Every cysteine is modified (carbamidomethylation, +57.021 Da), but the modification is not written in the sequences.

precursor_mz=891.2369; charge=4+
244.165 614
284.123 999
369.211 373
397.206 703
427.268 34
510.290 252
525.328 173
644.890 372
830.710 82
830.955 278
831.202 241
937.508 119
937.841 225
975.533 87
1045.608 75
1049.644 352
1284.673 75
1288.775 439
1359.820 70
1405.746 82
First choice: EIPADIIYEDDQILAFKDIAPAAPVHFLVIPK
Confidence: 60%
Other candidates: something unlisted [40%]
Identified fragments: PAD internal at 284.12, IPAD internal at 397.21, y2 at 244.17, y12 at 1288.78, y12^2+ at 644.89, y9 at 1049.64, PADII internal at 510.29, y25^3+ isotope at 937.84, y9^2+ at 525.33, y25^3+ at 937.51, y25^2+ at 1405.75, y13 at 1359.82, y7^2+ at 427.27

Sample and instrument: The sample was obtained from Pseudomonas putida KT2440. The digesting enzyme was trypsin. For these measurements the instrument was LTQ Orbitrap XL.